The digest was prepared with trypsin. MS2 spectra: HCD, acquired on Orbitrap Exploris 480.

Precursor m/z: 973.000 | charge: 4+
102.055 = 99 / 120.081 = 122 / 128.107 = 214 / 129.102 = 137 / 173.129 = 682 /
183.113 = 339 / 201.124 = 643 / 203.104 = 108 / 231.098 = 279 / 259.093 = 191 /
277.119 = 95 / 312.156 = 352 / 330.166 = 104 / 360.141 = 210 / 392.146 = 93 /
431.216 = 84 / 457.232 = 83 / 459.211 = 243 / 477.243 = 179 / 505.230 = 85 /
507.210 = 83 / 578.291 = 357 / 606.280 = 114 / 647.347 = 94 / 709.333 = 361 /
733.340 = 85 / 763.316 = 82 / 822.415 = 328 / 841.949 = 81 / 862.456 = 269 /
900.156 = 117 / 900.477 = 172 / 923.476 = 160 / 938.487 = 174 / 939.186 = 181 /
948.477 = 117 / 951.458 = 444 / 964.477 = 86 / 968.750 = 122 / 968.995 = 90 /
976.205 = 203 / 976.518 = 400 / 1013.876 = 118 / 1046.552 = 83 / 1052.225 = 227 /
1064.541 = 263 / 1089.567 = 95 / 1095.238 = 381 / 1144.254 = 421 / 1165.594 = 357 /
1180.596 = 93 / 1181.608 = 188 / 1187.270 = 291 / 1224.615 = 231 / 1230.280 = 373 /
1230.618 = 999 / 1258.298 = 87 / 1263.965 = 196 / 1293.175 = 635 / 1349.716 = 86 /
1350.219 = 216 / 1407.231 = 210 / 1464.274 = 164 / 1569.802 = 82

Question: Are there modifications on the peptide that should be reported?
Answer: No modifications to list.

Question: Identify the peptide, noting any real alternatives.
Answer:
1. VTEEFEDLIDIPKEEQKYIFEKTIELMTTSNR 0.99

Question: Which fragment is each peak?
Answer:
mz,ion
102.055,imm E
120.081,imm F
173.129,a2
183.113,b2-H2O
201.124,b2
203.104,TT internal
231.098,TE internal
259.093,EE internal
277.119,EF internal
312.156,b3-H2O
330.166,b3
360.141,TEE internal
392.146,FED internal
431.216,a4
457.232,DLID internal
459.211,b4
477.243,y4
505.230,FEDL internal
507.210,TEEF internal
578.291,y5
606.280,b5
647.347,y11 2+
709.333,y6
822.415,y7
841.949,y14 2+
862.456,y21 3+
923.476,y15 2+
938.487,y23 3+
951.458,y8
1013.876,y25 3+
1052.225,y26 3+
1064.541,y9
1095.238,y27 3+
1144.254,y28 3+
1165.594,y10
1180.596,y19 2+
1187.270,y29 3+
1230.280,y30 3+
1230.618,y30 3+ 13C
1263.965,y31 3+
1293.175,y21 2+
1349.716,y22 2+
1350.219,y22 2+ 13C
1407.231,y23 2+
1569.802,y13

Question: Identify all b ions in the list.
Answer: b2, b3, b4 and b5.

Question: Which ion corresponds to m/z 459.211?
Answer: m/z 459.211 is identified as b4, representing the first 4 residues (VTEE), charge 1+.

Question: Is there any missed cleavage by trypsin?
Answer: Cleavage did not occur after K13, K17 and K22; the total is 3.